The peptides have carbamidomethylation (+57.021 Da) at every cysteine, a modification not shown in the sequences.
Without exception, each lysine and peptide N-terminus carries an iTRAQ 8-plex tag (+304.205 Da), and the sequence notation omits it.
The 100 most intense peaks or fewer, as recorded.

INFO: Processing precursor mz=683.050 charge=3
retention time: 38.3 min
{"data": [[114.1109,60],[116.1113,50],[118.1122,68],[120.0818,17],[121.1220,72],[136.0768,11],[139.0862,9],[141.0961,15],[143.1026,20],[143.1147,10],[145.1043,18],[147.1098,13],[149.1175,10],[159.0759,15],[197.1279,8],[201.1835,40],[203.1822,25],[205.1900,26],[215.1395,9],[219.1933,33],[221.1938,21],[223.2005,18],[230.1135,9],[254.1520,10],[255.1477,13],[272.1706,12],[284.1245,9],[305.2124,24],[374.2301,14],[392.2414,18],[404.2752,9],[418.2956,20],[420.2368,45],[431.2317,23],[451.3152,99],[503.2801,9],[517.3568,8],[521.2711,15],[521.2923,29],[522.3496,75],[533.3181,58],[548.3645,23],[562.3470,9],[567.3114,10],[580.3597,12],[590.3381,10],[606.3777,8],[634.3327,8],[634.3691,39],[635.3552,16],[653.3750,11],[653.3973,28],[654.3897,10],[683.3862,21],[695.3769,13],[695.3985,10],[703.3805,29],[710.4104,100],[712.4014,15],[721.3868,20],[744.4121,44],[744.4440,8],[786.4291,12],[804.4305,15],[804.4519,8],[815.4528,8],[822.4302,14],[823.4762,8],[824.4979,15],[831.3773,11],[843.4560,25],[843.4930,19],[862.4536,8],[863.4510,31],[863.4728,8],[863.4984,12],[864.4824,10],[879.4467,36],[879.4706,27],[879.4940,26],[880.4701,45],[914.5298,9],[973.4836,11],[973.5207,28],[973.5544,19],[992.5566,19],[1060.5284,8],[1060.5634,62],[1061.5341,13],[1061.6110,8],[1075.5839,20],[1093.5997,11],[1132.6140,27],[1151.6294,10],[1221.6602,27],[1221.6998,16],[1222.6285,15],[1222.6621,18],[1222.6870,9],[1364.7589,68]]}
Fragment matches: 114.1109 = reporter, 116.1113 = reporter, 118.1122 = reporter, 121.1220 = reporter, 305.2124 = whole tag, 418.2956 = b1, 451.3152 = y1, 533.3181 = b2, 562.3470 = y2-H2O, 580.3597 = y2, 695.3985 = y3, 744.4121 = b4, 843.4930 = b5, 863.4728 = y5
Ranked matches:
1. IDPNVLLDPADEK [90%]
Elemental formula: C77[13C]14H151N21[15N]2O29
Monoisotopic mass: 2046.1458 Da
Intensity explained: 25%
Cleavages seen: 8 of 12
Probably co-isolated: DTLSTGLTGALGMAK (3+), giving 522.3496 = y2, 634.3691 = b3, 653.3973 = y3, 710.4104 = y4, 879.4706 = b6, 992.5566 = b7, 1093.5997 = b8, 1221.6602 = b10

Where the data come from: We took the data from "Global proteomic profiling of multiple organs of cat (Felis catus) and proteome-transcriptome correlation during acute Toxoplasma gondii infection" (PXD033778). Sample: Felis catus. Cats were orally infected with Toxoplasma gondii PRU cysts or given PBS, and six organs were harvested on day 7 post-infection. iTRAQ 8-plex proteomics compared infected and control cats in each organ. Recorded for this sample: time: 7 days post-infection. Cleavage enzyme: trypsin. Instrument used: TripleTOF 5600.